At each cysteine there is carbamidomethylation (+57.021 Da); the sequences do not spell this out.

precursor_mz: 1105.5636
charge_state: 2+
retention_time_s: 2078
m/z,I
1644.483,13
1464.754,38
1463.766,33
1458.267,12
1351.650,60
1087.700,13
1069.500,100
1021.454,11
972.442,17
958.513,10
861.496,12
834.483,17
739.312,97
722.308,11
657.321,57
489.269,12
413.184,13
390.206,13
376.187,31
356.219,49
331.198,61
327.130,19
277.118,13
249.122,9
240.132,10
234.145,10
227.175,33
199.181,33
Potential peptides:
1. IIEFVEKPANPPSMPNDPSK - probable
Modified residues: none
Formula: C99H156N24O31S
Error: +1.7 ppm
Matched intensity: 58%
Backbone bonds with an ion: 7 of 19
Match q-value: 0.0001
Precursor neutral mass: 2209.113 Da
Order not shown by the fragments: F4-N10, P12-M14, P15-D17, S19-K20
Peaks accounted for:
mz,ion
199.181,a2
227.175,b2
234.145,y2
249.122,EF-CO internal
277.118,EF internal
327.130,PND internal
331.198,y3
356.219,b3
376.187,EFV internal
390.206,IEF internal
413.184,PPSM internal
489.269,IEFV internal
657.321,y6
972.442,y9
1069.500,y10

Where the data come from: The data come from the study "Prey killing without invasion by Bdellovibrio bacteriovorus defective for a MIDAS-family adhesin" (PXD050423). Recorded for this sample: organism: Escherichia coli prey with Bdellovibrio bacteriovorus predator; strain: B. bacteriovorus HD100 Δbd0875 on E. coli S17-1; material: empty bdelloplasts enriched by Percoll gradient; genotype: predator deletion of bd0875 (MIDAS adhesin). The digestion used trypsin. The peptide ions were fragmented by HCD; the mass spectrometer was Q Exactive.